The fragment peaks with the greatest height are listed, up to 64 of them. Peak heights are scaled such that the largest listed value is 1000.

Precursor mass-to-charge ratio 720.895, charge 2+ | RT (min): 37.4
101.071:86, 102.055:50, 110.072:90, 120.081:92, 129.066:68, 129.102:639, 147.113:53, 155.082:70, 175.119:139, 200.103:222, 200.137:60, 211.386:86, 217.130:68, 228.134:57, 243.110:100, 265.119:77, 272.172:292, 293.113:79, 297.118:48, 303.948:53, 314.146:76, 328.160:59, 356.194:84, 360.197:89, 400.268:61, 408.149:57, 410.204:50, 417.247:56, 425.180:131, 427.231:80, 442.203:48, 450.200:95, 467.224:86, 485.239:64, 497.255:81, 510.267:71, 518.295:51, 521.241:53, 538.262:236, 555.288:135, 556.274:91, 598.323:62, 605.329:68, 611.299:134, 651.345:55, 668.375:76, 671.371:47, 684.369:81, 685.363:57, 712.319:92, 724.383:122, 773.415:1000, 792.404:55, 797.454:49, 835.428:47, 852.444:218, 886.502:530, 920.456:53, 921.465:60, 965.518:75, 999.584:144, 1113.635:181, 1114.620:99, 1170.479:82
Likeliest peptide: GAAQNIIPASTGAAKA
Certainty: 0.99
Not ruled out: -
Chemical formula: C61H105N19O21; Calculated monoisotopic mass: 1439.7732 Da; Intensity explained: 48%; Cleavages seen: 9 of 15; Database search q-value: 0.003; Precursor neutral mass: 1439.775 Da; Order not fixed by the main ion series: G1-A2, P8-A9, G12-A16
Peak assignments: a2 101.071, b2 129.066, b3 200.103, internal-NI 228.134, internal-QN 243.110, internal-AQN 314.146, b4 328.160, internal-QNI 356.194, y5 417.247, b5-NH3 425.180, internal-AQNI 427.231, b5 442.203, internal-PASTGA 485.239, y6 518.295, b6-NH3 538.262, b6 555.288, y7 605.329, b7-NH3 651.345, b7 668.375, y9 773.415, y10 886.502, y11 999.584, y12 1113.635

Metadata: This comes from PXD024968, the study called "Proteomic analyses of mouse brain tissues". The material is from Mus musculus. The peptides result from digestion with trypsin. Instrument: Q Exactive HF, HCD.